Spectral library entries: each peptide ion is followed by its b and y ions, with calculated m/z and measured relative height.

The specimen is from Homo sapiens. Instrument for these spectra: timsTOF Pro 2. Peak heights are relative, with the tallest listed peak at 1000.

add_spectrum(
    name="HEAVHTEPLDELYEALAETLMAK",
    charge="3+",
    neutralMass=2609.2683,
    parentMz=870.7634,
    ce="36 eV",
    peaks=[(574.273, 343, "b5"), (629.789, 149, "b11^2"), (692.365, 164, "y6"), (763.402, 358, "y7"), (767.862, 672, "b13^2"), (832.384, 433, "b14^2"), (867.902, 1000, "b15^2"), (947.523, 328, "y9")]
)

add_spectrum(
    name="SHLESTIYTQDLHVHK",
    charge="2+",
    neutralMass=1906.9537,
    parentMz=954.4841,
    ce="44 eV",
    peaks=[(225.098, 302, "b2"), (554.257, 1000, "b5"), (633.383, 954, "y5"), (655.305, 488, "b6"), (768.389, 884, "b7"), (1140.580, 512, "y9")]
)

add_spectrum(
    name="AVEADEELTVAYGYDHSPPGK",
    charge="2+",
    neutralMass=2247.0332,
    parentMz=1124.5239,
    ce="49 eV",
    peaks=[(300.155, 811, "b3"), (301.187, 567, "y3"), (398.240, 622, "y4"), (485.272, 554, "y5"), (486.219, 311, "b5"), (615.262, 581, "b6"), (622.331, 135, "y6"), (737.358, 500, "y7"), (744.305, 757, "b7"), (857.389, 1000, "b8"), (900.421, 865, "y8"), (957.442, 933, "y9"), (958.436, 567, "b9"), (1057.505, 135, "b10"), (1120.506, 446, "y10"), (1128.542, 311, "b11"), (1191.543, 297, "y11"), (1290.611, 135, "y12"), (1291.605, 162, "b12"), (1391.659, 297, "y13")]
)

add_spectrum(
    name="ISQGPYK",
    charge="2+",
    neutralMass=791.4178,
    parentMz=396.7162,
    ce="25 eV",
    peaks=[(310.176, 316, "y2"), (386.203, 184, "b4"), (407.229, 270, "y3"), (464.250, 474, "y4"), (592.309, 178, "y5"), (679.341, 1000, "y6")]
)

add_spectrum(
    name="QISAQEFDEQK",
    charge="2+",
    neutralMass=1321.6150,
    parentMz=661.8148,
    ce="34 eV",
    peaks=[(242.150, 426, "b2"), (275.171, 558, "y2"), (329.182, 377, "b3"), (404.214, 1000, "y3"), (519.241, 426, "y4"), (657.320, 754, "b6"), (666.309, 361, "y5"), (795.352, 574, "y6"), (804.389, 738, "b7"), (923.411, 377, "y7"), (1081.480, 180, "y9"), (1194.564, 197, "y10")]
)

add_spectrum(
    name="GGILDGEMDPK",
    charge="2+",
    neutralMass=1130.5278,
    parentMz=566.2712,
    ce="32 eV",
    peaks=[(228.134, 634, "b3"), (244.166, 384, "y2"), (341.218, 317, "b4"), (359.193, 402, "y3"), (490.233, 287, "y4"), (619.276, 219, "y5"), (642.309, 219, "b7"), (676.297, 756, "y6"), (773.350, 213, "b8"), (791.324, 1000, "y7"), (888.377, 140, "b9"), (904.408, 708, "y8")]
)

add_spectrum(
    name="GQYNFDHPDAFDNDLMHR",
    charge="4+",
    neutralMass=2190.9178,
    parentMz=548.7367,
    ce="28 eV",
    peaks=[(278.655, 488, "y4^2"), (312.178, 463, "y2"), (393.190, 1000, "y6^2"), (443.218, 959, "y3"), (450.703, 260, "y7^2"), (524.237, 358, "y8^2"), (556.302, 675, "y4"), (559.756, 285, "y9^2"), (573.236, 333, "b10^2"), (610.262, 89, "b5"), (665.796, 504, "y11^2"), (671.329, 333, "y5"), (734.325, 179, "y12^2"), (785.372, 98, "y6"), (791.839, 488, "y13^2"), (865.373, 252, "y14^2"), (900.399, 480, "y7"), (922.394, 439, "y15^2"), (1047.468, 236, "y8")]
)

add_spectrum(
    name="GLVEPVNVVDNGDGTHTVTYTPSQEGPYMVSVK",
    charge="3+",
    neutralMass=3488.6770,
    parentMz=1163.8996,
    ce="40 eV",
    peaks=[(270.181, 560, "b3"), (333.213, 400, "y3"), (399.224, 520, "b4"), (432.282, 187, "y4"), (496.277, 333, "b5"), (595.345, 613, "b6"), (661.326, 373, "y12^2"), (709.388, 626, "b7"), (808.456, 680, "b8"), (880.460, 560, "y8"), (952.971, 173, "b19^2"), (1085.027, 293, "b21^2"), (1137.561, 1000, "y10"), (1177.552, 347, "y22^2"), (1234.574, 267, "y23^2")]
)

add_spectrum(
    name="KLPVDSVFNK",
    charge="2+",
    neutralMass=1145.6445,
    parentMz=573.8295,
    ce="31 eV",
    peaks=[(242.186, 174, "b2"), (261.156, 107, "y2"), (339.239, 143, "b3"), (408.224, 246, "y3"), (438.307, 56, "b4"), (507.293, 58, "y4"), (553.334, 58, "b5"), (594.325, 186, "y5"), (640.366, 89, "b6"), (709.352, 121, "y6"), (739.435, 89, "b7"), (808.420, 210, "y7"), (886.503, 60, "b8"), (905.473, 1000, "y8"), (1000.546, 29, "b9"), (1018.557, 83, "y9")]
)

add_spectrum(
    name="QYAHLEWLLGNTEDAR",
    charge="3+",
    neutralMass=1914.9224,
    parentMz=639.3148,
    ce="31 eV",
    peaks=[(464.719, 930, "b7^2"), (490.226, 386, "y4"), (500.225, 368, "b4"), (521.261, 562, "b8^2"), (591.273, 772, "y5"), (613.309, 404, "b5"), (705.316, 1000, "y6"), (742.352, 947, "b6"), (762.338, 404, "y7"), (777.389, 790, "y13^2"), (875.422, 421, "y8"), (928.431, 228, "b7"), (988.506, 228, "y9"), (1041.515, 544, "b8")]
)